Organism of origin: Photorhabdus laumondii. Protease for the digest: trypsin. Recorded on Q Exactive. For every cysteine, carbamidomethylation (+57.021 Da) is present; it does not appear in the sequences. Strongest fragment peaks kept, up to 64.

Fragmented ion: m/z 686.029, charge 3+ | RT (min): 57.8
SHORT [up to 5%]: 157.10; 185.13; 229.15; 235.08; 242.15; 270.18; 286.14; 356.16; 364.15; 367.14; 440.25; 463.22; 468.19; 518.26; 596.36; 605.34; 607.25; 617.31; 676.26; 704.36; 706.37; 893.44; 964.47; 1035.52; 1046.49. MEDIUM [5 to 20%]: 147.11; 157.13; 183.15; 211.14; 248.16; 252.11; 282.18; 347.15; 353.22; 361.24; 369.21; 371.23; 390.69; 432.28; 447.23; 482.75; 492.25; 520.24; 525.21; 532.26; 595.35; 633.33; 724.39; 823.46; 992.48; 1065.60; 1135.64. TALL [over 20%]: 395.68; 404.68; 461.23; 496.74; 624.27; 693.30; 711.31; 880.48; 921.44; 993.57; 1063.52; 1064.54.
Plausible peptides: {"NHDTGVSPLAAIGVEYAITK": 0.99}
Mods: none
Monoisotopic mass: 2055.0637 Da
Matched intensity: 86%
Bond coverage: 18 of 19
Source protein: Outer membrane protein A (ompA, A0A6L9JDQ2)
Residues: 147-166
Protein's organism: Photorhabdus laumondii
Explained peaks: 147.11 (y1), 157.10 (int. GV), 157.13 (int. LA-CO), 183.15 (int. PL-CO), 185.13 (int. LA), 211.14 (int. PL), 235.08 (b2-NH3), 242.15 (int. AIG), 248.16 (y2), 252.11 (b2), 270.18 (int. IGV), 282.18 (int. PLA), 286.14 (int. GVE), 347.15 (b7-H2O^2), 353.22 (int. PLAA), 356.16 (b7^2), 361.24 (y3), 364.15 (int. EYA), 367.14 (b3), 369.21 (int. SPLA), 395.68 (b8-H2O^2), 404.68 (b8^2), 432.28 (y4), 461.23 (b9^2), 463.22 (int. VEYA), 468.19 (b4), 496.74 (b10^2), 525.21 (b5), 532.26 (b11^2), 595.35 (y5), 596.36 (y5 M+1), 607.25 (b6-NH3), 617.31 (b13^2), 624.27 (b6), 693.30 (b7-H2O), 706.37 (y6-H2O), 711.31 (b7), 724.39 (y6), 823.46 (y7), 880.48 (y8), 893.44 (a9), 921.44 (b9), 992.48 (b10), 993.57 (y9), 1035.52 (a11), 1046.49 (b11-NH3), 1063.52 (b11), 1135.64 (y11)